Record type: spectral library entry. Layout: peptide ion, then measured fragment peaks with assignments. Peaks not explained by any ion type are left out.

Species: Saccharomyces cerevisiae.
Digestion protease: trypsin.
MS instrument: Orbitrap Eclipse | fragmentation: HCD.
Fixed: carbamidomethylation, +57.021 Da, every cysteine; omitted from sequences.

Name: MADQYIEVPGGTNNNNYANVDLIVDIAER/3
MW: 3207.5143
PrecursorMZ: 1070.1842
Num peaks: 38
175.120 28 y1
203.086 9 b2
229.095 8 NN internal
243.135 10 IE internal
244.093 16 DQ internal
277.155 10 YI internal
315.131 19 ADQ internal
318.113 14 b3
342.203 8 IEV internal
375.200 30 y3
406.197 9 YIE internal
407.157 19 DQY internal
427.193 14 PGGTN internal
446.172 23 b4
478.195 19 ADQY internal
488.284 61 y4
520.238 11 DQYI internal
541.238 18 PGGTNN internal
581.240 17 a5
592.208 8 b5-NH3
603.311 47 y5
609.234 29 b5
702.379 59 y6
722.315 9 b6
815.463 43 y7
851.362 21 b7
928.546 44 y8
950.428 13 b8
1043.574 100 y9
1121.545 17 y21-NH3(2+)
1122.045 33 y21-NH3(2+)+i
1130.055 56 y21(2+)
1142.642 38 y10
1256.685 70 y11
1327.722 90 y12
1490.788 35 y13
1604.831 24 y14
1718.886 13 y15
Confidence in the match: confident